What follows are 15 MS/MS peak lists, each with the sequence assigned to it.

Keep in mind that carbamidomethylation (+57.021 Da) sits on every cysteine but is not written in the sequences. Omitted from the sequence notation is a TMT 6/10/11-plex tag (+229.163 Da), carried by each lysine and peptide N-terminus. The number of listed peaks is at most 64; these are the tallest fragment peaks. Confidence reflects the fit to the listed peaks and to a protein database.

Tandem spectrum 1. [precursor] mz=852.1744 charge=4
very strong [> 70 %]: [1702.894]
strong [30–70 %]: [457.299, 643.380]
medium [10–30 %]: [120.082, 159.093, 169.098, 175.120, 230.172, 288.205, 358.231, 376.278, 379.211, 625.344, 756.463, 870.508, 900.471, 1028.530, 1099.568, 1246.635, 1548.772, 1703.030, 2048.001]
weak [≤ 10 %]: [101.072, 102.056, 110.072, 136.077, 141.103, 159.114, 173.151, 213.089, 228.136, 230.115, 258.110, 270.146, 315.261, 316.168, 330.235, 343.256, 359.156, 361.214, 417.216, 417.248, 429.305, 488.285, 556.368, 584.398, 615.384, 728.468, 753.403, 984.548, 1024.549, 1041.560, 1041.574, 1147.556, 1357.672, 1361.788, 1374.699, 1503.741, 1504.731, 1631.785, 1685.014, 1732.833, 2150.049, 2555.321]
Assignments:
b(2) 457.299
b(3) 643.380
b(4) 756.463
cleaved tag 230.172
b(1) 358.231
y(10) 1246.635
PA internal 169.098
y(1) 175.120
y(9) 1099.568
y(7) 900.471
imm(F) 120.082
y(17) 2048.001
b(5) 870.508
imm(W) 159.093
y(2) 288.205
y(5) 625.344
y(8) 1028.530
b(7) 1041.574
y(11) 1374.699
a(2) 429.305
y(4) 488.285
PA-CO internal 141.103
a(3) 615.384
y(14) 1732.833
y(6) 753.403
imm(H) 110.072
PAF internal 316.168
imm(Q) 101.072
TQ internal 230.115
imm(E) 102.056
y(13) 1631.785
y(11)-NH3 1357.672
y(3) 417.248
b(6) 984.548
TPAF internal 417.216
LN internal 228.136
b(7)-NH3 1024.549
TPA internal 270.146
y(12) 1503.741
QE internal 258.110
a(4) 728.468
a(1) 330.235
TQE internal 359.156
Assignment: QVWLNNGSETPAFTQEQFAQFQHAEIR [confident]

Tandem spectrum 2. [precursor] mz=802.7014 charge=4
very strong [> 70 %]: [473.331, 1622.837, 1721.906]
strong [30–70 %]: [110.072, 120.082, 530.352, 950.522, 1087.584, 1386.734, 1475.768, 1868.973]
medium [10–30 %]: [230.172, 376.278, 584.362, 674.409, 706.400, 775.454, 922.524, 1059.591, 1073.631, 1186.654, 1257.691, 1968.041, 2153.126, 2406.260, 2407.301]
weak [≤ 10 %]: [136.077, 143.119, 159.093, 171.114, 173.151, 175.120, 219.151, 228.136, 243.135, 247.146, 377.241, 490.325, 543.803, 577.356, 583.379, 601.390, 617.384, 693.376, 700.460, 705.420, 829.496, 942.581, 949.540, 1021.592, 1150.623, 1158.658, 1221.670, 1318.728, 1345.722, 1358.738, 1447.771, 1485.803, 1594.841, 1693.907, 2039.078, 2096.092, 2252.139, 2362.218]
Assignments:
b(11) 1721.906
b(10) 1622.837
y(2) 473.331
b(12) 1868.973
b(9) 1475.768
imm(F) 120.082
cleaved tag 230.172
y(15)-H2O++ 922.524
y(1) 376.278
b(13) 1968.041
b(5) 1073.631
b(16) 2153.126
y(3)-NH3 584.362
a(10) 1594.841
b(14) 2039.078
y(3)-H2O 583.379
y(4) 700.460
y(3) 601.390
LE internal 243.135
a(11) 1693.907
b(15) 2096.092
y(5) 829.496
a(9) 1447.771
VQ internal 228.136
VA-CO internal 143.119
y(6) 942.581
VA internal 171.114
FV-CO internal 219.151
FV internal 247.146
Assignment: IEKEDGSEEFVFVAGGILEVQPK [confident]

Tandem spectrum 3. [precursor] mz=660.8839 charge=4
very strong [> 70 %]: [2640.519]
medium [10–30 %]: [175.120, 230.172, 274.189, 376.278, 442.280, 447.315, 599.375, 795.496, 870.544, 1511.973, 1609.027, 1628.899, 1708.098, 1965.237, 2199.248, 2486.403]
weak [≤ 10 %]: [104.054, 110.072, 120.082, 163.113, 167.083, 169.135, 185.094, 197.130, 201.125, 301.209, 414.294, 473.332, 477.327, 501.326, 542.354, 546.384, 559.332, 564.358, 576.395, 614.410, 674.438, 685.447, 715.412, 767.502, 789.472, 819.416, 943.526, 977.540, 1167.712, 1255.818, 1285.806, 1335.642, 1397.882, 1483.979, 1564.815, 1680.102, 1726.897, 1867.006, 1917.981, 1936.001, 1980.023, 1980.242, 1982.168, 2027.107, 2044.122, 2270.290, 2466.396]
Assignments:
precursor 2640.519
b(17) 2199.248
cleaved tag 230.172
y(1) 175.120
y(13) 1628.899
y(4) 442.280
y(2) 274.189
b(5) 685.447
b(4) 614.410
b(1) 301.209
b(3) 501.326
b(18) 2270.290
y(14)-NH3 1726.897
b(20) 2466.396
y(17) 2027.107
a(3) 473.332
Assignment: ATVLAVLDAVRDESGKDAPVR [fairly confident]

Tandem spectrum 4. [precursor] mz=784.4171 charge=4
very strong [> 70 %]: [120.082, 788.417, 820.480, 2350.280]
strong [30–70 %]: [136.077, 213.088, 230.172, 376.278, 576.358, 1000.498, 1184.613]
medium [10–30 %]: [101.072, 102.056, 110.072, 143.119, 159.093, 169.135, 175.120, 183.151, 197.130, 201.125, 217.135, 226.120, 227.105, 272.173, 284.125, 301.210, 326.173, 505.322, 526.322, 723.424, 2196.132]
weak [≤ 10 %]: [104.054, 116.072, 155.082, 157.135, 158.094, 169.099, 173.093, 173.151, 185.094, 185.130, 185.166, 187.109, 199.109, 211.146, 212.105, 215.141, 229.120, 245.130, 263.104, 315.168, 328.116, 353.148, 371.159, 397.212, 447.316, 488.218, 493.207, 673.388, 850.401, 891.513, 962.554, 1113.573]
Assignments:
imm(F) 120.082
y(5) 820.480
b(5) 788.417
cleaved tag 230.172
y(1) 376.278
DP internal 213.088
b(7) 1000.498
y(3) 576.358
b(9) 1184.613
b(3) 526.322
APD internal 284.125
PF-CO internal 217.135
b(1) 301.210
y(2) 505.322
imm(E) 102.056
PDL internal 326.173
y(4) 723.424
imm(Q) 101.072
PQ internal 226.120
LT-H2O internal 197.130
DL-CO internal 201.125
PF internal 245.130
y(6) 891.513
SV internal 187.109
DPD internal 328.116
LT internal 215.141
LA internal 185.130
FD internal 263.104
PDAS internal 371.159
LA-CO internal 157.135
b(4) 673.388
b(8) 1113.573
AP internal 169.099
DL internal 229.120
PDLA internal 397.212
y(7) 962.554
PQFD internal 488.218
DP-CO internal 185.094
Assignment: APQFDPDLAPDASVSALTFAAPFAEK [confident]

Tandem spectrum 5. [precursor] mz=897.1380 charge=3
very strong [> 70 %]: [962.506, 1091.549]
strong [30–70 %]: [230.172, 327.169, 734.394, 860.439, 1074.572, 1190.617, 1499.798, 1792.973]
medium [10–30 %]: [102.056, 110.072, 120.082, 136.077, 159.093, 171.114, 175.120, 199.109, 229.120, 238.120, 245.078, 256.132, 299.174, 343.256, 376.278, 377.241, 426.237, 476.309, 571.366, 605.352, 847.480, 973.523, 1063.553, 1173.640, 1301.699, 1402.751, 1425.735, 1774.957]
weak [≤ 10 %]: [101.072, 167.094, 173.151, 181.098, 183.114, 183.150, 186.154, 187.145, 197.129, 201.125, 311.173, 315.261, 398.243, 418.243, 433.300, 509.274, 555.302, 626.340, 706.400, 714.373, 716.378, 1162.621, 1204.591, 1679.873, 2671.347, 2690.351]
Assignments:
b(7) 1091.549
b(6) 962.506
b(4) 734.394
y(15) 1499.798
cleaved tag 230.172
y(10) 1074.572
y(8) 860.439
b(8) 1190.617
PTGA internal 327.169
imm(F) 120.082
y(1) 175.120
PTG internal 256.132
imm(H) 110.072
b(3) 605.352
b(5) 847.480
y(11) 1173.640
y(9) 973.523
b(2) 476.309
DE internal 245.078
imm(E) 102.056
a(7) 1063.553
PTG-H2O internal 238.120
y(13) 1301.699
b(1) 377.241
AV internal 171.114
PT internal 199.109
y(14) 1402.751
PTGAV internal 426.237
VE internal 229.120
y(5) 555.302
y(4) 418.243
b(4)-H2O 716.378
y(6) 626.340
PT-H2O internal 181.098
a(8) 1162.621
VT-H2O internal 183.114
VT internal 201.125
a(4) 706.400
VP internal 197.129
Assignment: FVEELDEVPTGAVTIFSAHGVSR [confident]

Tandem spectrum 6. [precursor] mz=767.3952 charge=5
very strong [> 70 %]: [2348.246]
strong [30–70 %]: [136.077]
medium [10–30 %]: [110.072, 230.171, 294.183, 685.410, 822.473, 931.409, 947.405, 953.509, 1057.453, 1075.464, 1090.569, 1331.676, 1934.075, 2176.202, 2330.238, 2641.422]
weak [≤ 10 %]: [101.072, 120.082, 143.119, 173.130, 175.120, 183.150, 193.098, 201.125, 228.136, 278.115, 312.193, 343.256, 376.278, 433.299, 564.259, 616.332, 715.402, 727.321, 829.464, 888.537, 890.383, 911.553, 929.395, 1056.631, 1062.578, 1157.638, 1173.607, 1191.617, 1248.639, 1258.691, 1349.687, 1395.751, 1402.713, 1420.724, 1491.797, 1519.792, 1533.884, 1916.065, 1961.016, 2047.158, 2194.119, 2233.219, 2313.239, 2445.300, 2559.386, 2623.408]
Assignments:
b(19) 2348.246
imm(Y) 136.077
b(19)-H2O 2330.238
b(6) 822.473
imm(H) 110.072
b(5) 685.410
b(15) 1934.075
b(7) 953.509
cleaved tag 230.171
b(8) 1090.569
b(11)-H2O 1331.676
b(17) 2176.202
y(7) 931.409
b(16) 2047.158
a(8) 1062.578
VQ internal 228.136
y(1) 175.120
b(12)-H2O 1402.713
TV-CO internal 173.130
b(13) 1519.792
b(9) 1191.617
b(12) 1420.724
b(11) 1349.687
b(18) 2233.219
imm(Q) 101.072
b(9)-H2O 1173.607
b(15)-H2O 1916.065
b(10) 1248.639
YN internal 278.115
a(13) 1491.797
TV internal 201.125
b(1) 343.256
Assignment: LAGVDHMHTGTAVGKLEGDP[+15.9949]LTVQGYYNVCR [confident]

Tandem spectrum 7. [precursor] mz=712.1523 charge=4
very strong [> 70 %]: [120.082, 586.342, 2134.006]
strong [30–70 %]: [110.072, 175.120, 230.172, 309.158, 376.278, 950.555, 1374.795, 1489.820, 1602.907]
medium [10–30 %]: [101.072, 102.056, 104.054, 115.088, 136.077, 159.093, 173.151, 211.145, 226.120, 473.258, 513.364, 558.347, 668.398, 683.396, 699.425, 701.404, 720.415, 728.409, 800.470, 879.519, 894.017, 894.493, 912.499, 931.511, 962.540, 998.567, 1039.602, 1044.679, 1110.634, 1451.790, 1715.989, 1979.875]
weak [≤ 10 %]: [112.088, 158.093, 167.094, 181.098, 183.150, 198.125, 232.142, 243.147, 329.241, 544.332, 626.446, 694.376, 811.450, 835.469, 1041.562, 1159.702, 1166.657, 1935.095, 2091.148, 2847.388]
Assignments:
b(4) 586.342
imm(F) 120.082
cleaved tag 230.172
y(12) 1602.907
y(1) 175.120
y(11) 1489.820
y(10) 1374.795
y(13) 1715.989
y(7) 1044.679
b(7)-H2O 894.493
b(7) 912.499
b(3) 473.258
y(14)++ 894.017
a(4) 558.347
imm(Q) 101.072
b(5) 683.396
imm(R-NH3) 112.088
y(8) 1159.702
b(8)-H2O 1041.562
y(1)-NH3 158.093
b(6) 811.450
Assignment: DAGLPQTFAILDSQDQLSALKR [confident]

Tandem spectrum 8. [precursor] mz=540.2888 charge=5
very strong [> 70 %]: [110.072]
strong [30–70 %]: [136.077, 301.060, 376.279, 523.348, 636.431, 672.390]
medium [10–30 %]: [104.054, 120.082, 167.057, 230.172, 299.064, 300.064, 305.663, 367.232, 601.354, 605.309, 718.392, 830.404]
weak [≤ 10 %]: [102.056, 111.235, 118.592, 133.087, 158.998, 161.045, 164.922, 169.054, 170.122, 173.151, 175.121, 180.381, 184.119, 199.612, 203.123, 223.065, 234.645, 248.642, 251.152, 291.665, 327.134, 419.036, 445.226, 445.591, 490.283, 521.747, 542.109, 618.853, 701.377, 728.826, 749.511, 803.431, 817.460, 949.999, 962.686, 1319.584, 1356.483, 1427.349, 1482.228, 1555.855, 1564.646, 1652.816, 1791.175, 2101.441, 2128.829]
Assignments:
imm(H) 110.072
y(2) 523.348
imm(Y) 136.077
y(3) 636.431
y(1) 376.279
cleaved tag 230.172
imm(M) 104.054
b(1) 367.232
b(3)++ 305.663
b(5) 830.404
imm(F) 120.082
y(4) 749.511
imm(E) 102.056
b(7)-H2O++ 521.747
b(11)++ 728.826
b(1)++ 184.119
HL internal 251.152
b(2)++ 248.642
Assignment: HENYGETGMAHLLEHLLFK [confident]

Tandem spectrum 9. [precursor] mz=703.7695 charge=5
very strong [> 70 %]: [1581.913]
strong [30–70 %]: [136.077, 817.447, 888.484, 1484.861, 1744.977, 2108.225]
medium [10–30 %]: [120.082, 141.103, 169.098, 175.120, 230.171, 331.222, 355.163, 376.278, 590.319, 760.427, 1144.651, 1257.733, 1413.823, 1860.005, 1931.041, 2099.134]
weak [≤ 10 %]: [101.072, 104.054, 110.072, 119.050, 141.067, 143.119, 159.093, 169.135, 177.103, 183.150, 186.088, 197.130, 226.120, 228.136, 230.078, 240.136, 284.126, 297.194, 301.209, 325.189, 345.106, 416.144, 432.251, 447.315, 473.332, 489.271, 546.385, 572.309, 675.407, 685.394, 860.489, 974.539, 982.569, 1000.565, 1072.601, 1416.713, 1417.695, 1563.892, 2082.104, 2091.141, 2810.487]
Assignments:
y(16) 1581.913
b(8) 888.484
imm(Y) 136.077
b(7) 817.447
y(17) 1744.977
y(15) 1484.861
b(4) 590.319
y(14) 1413.823
b(6) 760.427
y(21) 2099.134
DPAA internal 355.163
y(1) 175.120
y(18) 1860.005
y(12) 1257.733
y(2) 331.222
PA internal 169.098
cleaved tag 230.171
y(11) 1144.651
PA-CO internal 141.103
y(19) 1931.041
PAG internal 226.120
y(16)-H2O 1563.892
b(5)-H2O 685.394
AN internal 186.088
y(9) 974.539
a(8) 860.489
b(4)-H2O 572.309
ND internal 230.078
b(10) 1072.601
b(1) 301.209
PAGV internal 325.189
PAA internal 240.136
imm(M) 104.054
NDD internal 345.106
b(3) 489.271
y(21)-NH3 2082.104
b(13) 1416.713
ANDD internal 416.144
DPA internal 284.126
b(2) 432.251
IGG internal 228.136
Assignment: AMGTIGGALANDDPAADYPAGVLGLGATVVTDRR [confident]

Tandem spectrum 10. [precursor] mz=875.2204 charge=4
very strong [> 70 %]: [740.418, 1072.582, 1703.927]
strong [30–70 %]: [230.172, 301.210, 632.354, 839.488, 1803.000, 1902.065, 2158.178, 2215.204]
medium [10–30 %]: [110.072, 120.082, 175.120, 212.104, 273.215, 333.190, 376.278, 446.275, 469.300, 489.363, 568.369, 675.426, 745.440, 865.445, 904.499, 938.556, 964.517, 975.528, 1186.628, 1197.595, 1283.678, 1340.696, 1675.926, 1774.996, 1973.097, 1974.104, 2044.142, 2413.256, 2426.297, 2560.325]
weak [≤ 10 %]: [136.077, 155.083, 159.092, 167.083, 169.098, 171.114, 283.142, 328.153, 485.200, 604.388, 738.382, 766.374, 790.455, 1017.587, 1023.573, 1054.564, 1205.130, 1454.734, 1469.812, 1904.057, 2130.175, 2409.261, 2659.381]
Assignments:
y(9) 1072.582
b(6) 740.418
b(15) 1703.927
b(7) 839.488
cleaved tag 230.172
b(1) 301.210
b(20) 2158.178
b(16) 1803.000
b(17) 1902.065
b(21) 2215.204
y(5) 632.354
b(3) 469.300
b(4) 568.369
y(8) 975.528
y(6) 745.440
a(16) 1774.996
y(11) 1283.678
b(18) iso1 1974.104
b(8) 938.556
imm(F) 120.082
y(1) 175.120
b(23) 2426.297
y(3) 333.190
y(23) 2413.256
a(1) 273.215
PN internal 212.104
y(24) 2560.325
imm(H) 110.072
b(19) 2044.142
y(4) 446.275
a(15) 1675.926
y(10) 1186.628
y(12) 1340.696
b(18) 1973.097
b(13) 1469.812
AV internal 171.114
PA internal 169.098
imm(W) 159.092
y(13) 1454.734
y(9)-H2O 1054.564
b(23)-NH3 2409.261
PTE internal 328.153
y(25) 2659.381
a(20) 2130.175
GP internal 155.083
b(23)-NH3++ 1205.130
Assignment: APAVGDVVFGGNRPHVVAANGPNPTEIWISAR [confident]

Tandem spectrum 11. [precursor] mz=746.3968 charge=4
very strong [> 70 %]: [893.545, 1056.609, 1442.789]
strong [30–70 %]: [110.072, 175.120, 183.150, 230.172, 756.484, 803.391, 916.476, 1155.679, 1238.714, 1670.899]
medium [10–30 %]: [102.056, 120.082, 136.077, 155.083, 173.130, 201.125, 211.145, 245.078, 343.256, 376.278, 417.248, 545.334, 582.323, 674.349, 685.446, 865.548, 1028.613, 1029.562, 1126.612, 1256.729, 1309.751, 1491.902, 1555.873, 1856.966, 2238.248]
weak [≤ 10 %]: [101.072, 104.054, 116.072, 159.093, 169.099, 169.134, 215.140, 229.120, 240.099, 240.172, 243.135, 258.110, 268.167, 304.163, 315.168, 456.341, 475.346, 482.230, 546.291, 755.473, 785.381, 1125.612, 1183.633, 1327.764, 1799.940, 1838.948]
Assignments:
b(12) 1442.789
b(7) 893.545
b(8) 1056.609
y(7) 916.476
imm(H) 110.072
y(6) 803.391
b(9) 1155.679
b(14) 1670.899
PI-CO internal 183.150
y(1) 175.120
b(6) 756.484
b(10)-H2O 1238.714
cleaved tag 230.172
imm(Y) 136.077
y(5) 674.349
imm(E) 102.056
b(16) 1856.966
GP internal 155.083
y(9) 1126.612
VT-CO internal 173.130
a(7) 865.548
b(10) 1256.729
y(8) 1029.562
PI internal 211.145
y(3) 417.248
VT internal 201.125
b(11)-H2O 1309.751
b(5) 685.446
a(8) 1028.613
b(1) 343.256
b(13) 1555.873
DE internal 245.078
y(4) 546.291
y(6)-H2O 785.381
y(2) 304.163
b(15) 1799.940
b(11) 1327.764
DL internal 229.120
imm(Q) 101.072
EQ-H2O internal 240.099
y(10) 1183.633
b(2) 456.341
IE internal 243.135
IE-CO internal 215.140
b(16)-H2O 1838.948
EQ internal 258.110
GPI internal 268.167
Assignment: LIGATAHYVTADLDEGPIIEQEIER [confident]

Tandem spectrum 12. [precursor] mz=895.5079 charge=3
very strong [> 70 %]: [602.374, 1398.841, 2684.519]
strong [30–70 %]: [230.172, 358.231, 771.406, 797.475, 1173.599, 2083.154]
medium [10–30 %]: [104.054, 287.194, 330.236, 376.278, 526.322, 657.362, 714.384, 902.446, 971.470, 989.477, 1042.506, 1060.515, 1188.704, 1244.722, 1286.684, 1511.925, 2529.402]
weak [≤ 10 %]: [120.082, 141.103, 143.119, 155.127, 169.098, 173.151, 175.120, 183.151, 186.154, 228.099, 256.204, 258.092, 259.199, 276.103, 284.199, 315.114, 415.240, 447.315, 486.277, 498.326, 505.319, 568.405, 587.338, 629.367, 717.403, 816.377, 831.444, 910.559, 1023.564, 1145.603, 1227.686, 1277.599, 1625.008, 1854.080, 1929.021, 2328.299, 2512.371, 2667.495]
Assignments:
precursor 2684.519
y(3) 602.374
y(8) 1398.841
cleaved tag 230.172
b(17) 2083.154
b(7) 771.406
PIKND internal 797.475
b(2) 358.231
b(11) 1173.599
y(1) 376.278
b(10) 1060.515
b(9)-H2O 971.470
b(12) 1286.684
a(2) 330.236
b(9) 989.477
b(4) 526.322
b(6) 714.384
b(5) 657.362
b(1) 287.194
b(8) 902.446
y(9) 1511.925
imm(M) 104.054
b(10)-H2O 1042.506
y(6) 1188.704
y(5) 831.444
KND internal 587.338
y(4) 717.403
AP internal 169.098
b(15) 1854.080
a(4) 498.326
a(5) 629.367
GMS internal 276.103
a(11) 1145.603
a(1) 259.199
y(10) 1625.008
AP-CO internal 141.103
PIK internal 568.405
GMS-H2O internal 258.092
y(2) 505.319
Assignment: GAPAMGGMSALIPIKNDPEK [confident]

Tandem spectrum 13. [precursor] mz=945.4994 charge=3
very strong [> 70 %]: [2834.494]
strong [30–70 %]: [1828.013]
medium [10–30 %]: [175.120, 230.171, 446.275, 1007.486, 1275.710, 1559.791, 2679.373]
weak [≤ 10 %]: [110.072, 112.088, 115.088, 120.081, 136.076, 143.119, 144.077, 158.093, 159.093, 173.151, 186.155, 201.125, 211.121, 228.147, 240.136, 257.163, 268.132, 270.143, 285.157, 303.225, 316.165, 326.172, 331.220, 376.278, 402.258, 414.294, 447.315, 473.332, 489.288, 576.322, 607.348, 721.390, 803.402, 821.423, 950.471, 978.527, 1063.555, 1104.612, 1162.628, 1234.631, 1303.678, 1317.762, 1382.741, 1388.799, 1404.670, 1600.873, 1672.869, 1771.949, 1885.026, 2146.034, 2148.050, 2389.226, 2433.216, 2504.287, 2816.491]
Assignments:
precursor 2834.494
y(18) 1828.013
cleaved tag 230.171
y(4) 446.275
b(9) 1007.486
b(14) 1559.791
y(13) 1275.710
y(1) 175.120
b(23) 2389.226
b(16) 1771.949
y(16) 1600.873
y(11) 1063.555
y(26) 2504.287
PLD internal 326.172
b(11) 1234.631
b(2) 402.258
b(15) 1672.869
b(17) 1885.026
b(1) 331.220
imm(F) 120.081
y(10) 950.471
y(9) 803.402
imm(R-NH3) 112.088
y(1)-NH3 158.093
y(12) 1162.628
y(2)-H2O 228.147
b(3) 489.288
b(4) 576.322
LS internal 201.125
y(3)-NH3 316.165
a(1) 303.225
b(7) 821.423
Assignment: TASSSGTADARPLDLVIFGGAGDLSAR [confident]

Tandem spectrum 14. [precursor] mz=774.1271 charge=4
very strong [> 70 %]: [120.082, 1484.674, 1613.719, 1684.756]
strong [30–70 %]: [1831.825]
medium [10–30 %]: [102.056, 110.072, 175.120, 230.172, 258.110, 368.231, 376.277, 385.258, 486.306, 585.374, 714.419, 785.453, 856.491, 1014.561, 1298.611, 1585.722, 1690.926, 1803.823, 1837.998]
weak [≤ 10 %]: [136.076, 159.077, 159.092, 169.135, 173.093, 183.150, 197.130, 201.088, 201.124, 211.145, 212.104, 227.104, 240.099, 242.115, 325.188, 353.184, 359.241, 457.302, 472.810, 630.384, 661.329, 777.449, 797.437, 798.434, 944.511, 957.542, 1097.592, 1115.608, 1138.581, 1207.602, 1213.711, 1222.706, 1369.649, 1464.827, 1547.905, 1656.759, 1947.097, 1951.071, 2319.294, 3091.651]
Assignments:
imm(F) 120.082
b(12) 1684.756
b(11) 1613.719
b(10) 1484.674
b(13) 1831.825
y(7) 785.453
y(1) 175.120
cleaved tag 230.172
y(10) 1014.561
y(6) 714.419
y(5) 585.374
a(13) 1803.823
y(4) 486.306
a(11) 1585.722
y(3) 385.258
b(8) 1298.611
y(8) 856.491
imm(E) 102.056
y(3)-NH3 368.231
b(9) 1369.649
y(11) 1115.608
imm(Y) 136.076
a(12) 1656.759
PI-CO internal 183.150
TG internal 159.077
y(9) 957.542
PI internal 211.145
VT internal 201.124
b(7) 1138.581
TA internal 173.093
EA internal 201.088
y(11)-H2O 1097.592
Assignment: ITRDEMYCADEAFFTGTAAEVTPIR [confident]

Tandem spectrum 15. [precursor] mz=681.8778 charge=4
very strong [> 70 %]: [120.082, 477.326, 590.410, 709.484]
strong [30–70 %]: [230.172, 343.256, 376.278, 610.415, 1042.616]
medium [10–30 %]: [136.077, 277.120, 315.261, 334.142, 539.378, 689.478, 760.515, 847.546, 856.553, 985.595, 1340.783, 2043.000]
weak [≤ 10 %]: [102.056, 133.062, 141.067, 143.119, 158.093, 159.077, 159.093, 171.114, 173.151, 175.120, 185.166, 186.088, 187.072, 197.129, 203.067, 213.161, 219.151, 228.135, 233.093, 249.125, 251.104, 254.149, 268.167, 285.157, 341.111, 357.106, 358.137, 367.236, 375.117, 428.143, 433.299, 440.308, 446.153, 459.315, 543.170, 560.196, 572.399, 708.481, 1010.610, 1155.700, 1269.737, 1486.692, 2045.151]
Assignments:
b(5) 709.484
y(2) 477.326
imm(F) 120.082
y(3) 590.410
b(4) 610.415
y(1) 376.278
b(8) 1042.616
b(1) 343.256
cleaved tag 230.172
imm(Y) 136.077
b(6) 856.553
y(4) 689.478
FE internal 277.120
b(7) 985.595
b(11) 1340.783
b(3) 539.378
FEG internal 334.142
a(1) 315.261
y(6) 847.546
y(5) 760.515
b(9) 1155.700
VA-CO internal 143.119
NA internal 186.088
PVA internal 268.167
VA internal 171.114
VI-CO internal 185.166
imm(E) 102.056
FE-CO internal 249.125
NA-CO internal 158.093
GIN internal 285.157
y(3)-H2O 572.399
y(7) 1010.610
GDSD internal 375.117
YS internal 251.104
IN internal 228.135
SA-H2O internal 141.067
PV internal 197.129
SA internal 159.077
NAGD internal 358.137
PVAV internal 367.236
YS-H2O internal 233.093
b(10) 1269.737
VI internal 213.161
y(2)-H2O 459.315
EG internal 187.072
DS internal 203.067
b(2) 440.308
Assignment: IPVAVFEGINAGDSDYSAVITK [confident]

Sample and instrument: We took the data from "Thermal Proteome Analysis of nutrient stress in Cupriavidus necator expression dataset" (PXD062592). Material from Cupriavidus necator H16 was analysed. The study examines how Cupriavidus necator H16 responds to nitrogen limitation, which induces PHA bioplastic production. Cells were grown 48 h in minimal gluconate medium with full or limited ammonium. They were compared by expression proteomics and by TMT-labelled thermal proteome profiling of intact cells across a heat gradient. Cleaved with trypsin. Which instrument? Q Exactive. Multiply charged fragments may be listed at their singly charged m/z, since the data were charge-deconvoluted.